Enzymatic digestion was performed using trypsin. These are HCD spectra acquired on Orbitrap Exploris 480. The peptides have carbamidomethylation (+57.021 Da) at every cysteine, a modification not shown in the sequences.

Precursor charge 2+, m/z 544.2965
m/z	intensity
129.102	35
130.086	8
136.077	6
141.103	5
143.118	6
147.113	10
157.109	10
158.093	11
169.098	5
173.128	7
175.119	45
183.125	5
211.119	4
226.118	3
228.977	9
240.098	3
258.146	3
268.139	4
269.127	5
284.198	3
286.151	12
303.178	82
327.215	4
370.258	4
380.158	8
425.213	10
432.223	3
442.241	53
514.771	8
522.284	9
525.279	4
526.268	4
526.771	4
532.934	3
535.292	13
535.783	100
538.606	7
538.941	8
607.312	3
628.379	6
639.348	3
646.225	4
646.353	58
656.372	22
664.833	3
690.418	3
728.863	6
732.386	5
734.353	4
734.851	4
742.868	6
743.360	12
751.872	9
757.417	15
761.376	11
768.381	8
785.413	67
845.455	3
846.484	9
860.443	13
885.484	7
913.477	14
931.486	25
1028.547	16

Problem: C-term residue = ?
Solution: Arginine, written R.

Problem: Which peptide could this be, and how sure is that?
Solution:
- RAVDTLEQR: confident

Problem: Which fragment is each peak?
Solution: precursor-NH3++ = 535.783, y2+ = 303.178, b7+ = 785.413, y5+ = 646.353, b4+ = 442.241, y1+ = 175.119, y8+ = 931.486, b6+ = 656.372, a7+ = 757.417, b8+ = 913.477, precursor-H2O++ = 535.292, y7+ = 860.443, y6-H2O+ = 743.360, y2-NH3+ = 286.151, y1-NH3+ = 158.093, y6+ = 761.376, y1-H2O+ = 157.109, b4-NH3+ = 425.213, b7-NH3+ = 768.381, a8+ = 885.484, a6+ = 628.379, b5-H2O+ = 525.279, b2-NH3+ = 211.119, b3+ = 327.215, b5-NH3+ = 526.268, b6-NH3+ = 639.348, y3+ = 432.223

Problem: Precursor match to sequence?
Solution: Computed m/z 544.2964, giving +0.3 ppm error.

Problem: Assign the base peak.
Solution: Peak m/z 535.783 -> precursor-NH3++: the whole peptide after loss of ammonia.

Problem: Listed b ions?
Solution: b3, b4, b6, b7 and b8.

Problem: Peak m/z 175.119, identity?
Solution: Ion y1+ is the peak at m/z 175.119: the last residue (R), charge 1+.